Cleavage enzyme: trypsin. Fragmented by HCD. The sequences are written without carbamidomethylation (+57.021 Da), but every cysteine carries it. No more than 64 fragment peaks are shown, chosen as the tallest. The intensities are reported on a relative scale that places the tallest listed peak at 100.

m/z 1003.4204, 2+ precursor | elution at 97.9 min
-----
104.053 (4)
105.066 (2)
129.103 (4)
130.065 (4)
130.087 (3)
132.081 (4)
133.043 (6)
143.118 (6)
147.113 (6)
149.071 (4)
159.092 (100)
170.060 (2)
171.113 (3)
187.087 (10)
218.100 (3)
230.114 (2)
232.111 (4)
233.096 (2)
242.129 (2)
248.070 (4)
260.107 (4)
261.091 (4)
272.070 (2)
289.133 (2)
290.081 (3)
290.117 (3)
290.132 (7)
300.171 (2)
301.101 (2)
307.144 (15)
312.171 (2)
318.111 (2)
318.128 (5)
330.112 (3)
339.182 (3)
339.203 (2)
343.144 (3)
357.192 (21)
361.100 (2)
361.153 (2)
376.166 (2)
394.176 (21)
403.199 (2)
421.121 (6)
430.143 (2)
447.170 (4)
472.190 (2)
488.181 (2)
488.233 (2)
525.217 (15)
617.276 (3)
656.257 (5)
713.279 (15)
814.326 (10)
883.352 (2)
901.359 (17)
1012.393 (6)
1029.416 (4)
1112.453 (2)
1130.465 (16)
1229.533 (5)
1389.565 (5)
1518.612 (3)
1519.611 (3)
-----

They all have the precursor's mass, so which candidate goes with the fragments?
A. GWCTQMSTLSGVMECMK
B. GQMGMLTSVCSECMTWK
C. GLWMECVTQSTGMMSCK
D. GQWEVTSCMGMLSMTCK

Select C (GLWMECVTQSTGMMSCK). Looking at matched b and y ions, we get 1 for A, 1 for B, 17 for C and 2 for D.

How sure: 99%
Marked peaks:
mz,ion
104.053,imm(M)
129.103,y1-H2O
130.087,y1-NH3
133.043,imm(C(cam))
143.118,a2
147.113,y1
159.092,imm(W)
171.113,b2
230.114,internal TQ
232.111,internal CV-CO
233.096,internal ME-CO
248.070,internal SC
260.107,internal CV
261.091,internal ME
272.070,internal EC-H2O
289.133,y2-H2O
290.081,internal EC
290.117,y2-NH3
290.132,internal WM-CO
300.171,internal LW
307.144,y2
318.128,internal WM
339.182,b3-H2O
343.144,internal CVT-H2O
357.192,b3
361.153,internal CVT
376.166,y3-H2O
394.176,y3
421.121,internal MEC
447.170,internal WME
488.233,b4
525.217,y4
617.276,b5
656.257,y5
713.279,y6
814.326,y7
883.352,y8-H2O
901.359,y8
1012.393,y9-NH3
1029.416,y9
1112.453,y10-H2O
1130.465,y10
1229.533,y11
1389.565,y12
1518.612,y13
1519.611,y13+i